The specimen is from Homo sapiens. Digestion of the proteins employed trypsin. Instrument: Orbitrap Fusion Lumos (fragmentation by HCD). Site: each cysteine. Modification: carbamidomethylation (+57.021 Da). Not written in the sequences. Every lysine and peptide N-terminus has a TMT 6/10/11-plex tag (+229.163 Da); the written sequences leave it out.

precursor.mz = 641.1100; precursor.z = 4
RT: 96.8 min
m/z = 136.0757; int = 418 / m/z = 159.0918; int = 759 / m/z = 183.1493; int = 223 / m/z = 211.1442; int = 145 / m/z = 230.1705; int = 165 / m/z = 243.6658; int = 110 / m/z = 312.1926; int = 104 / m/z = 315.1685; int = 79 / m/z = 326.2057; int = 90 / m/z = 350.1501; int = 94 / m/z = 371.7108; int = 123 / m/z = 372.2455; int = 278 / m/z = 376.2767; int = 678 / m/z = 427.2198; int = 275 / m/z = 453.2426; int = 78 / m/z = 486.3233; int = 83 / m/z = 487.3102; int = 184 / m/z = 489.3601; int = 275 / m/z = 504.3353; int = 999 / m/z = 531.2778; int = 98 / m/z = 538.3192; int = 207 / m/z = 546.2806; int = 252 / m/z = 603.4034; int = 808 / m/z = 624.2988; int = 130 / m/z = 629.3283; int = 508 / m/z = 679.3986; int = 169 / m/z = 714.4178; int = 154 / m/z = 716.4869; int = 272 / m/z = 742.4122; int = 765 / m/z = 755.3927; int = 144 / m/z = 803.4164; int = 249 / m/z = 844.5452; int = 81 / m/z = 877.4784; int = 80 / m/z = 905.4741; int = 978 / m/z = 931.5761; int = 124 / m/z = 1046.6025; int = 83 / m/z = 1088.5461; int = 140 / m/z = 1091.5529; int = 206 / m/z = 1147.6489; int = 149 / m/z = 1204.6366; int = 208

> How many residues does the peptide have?
18 residues in total.

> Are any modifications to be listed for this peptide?
Nope.

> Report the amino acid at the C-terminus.
Residue: lysine (K).

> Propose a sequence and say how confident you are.
- AAPCIYWLPLTDSQIVQK, probability 0.99

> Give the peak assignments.
y2	504.3353
b6	905.4741
y3	603.4034
b5	742.4122
W immonium	159.0918
y1	376.2767
b4	629.3283
Y immonium	136.0757
b2	372.2455
int PLTD	427.2198
y4	716.4869
int LP-CO	183.1493
b8	1204.6366
b7	1091.5529
y2-NH3	487.3102
y10²⁺	679.3986
tag ion	230.1705
a5	714.4178
y8	1147.6489
int LP	211.1442
y6	931.5761
int PLT	312.1926
int YW	350.1501
y7	1046.6025
y2-H2O	486.3233
y5	844.5452
a6	877.4784

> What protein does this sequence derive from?
Apoptotic chromatin condensation inducer in the nucleus (ACIN1, Q9UKV3), residues 1220 to 1237.

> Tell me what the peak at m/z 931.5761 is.
m/z 931.5761 represents y6, namely the last 6 residues (SQIVQK), charge 1+.

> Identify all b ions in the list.
b2, b4, b5, b6, b7 and b8.

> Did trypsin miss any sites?
Missed sites: 0.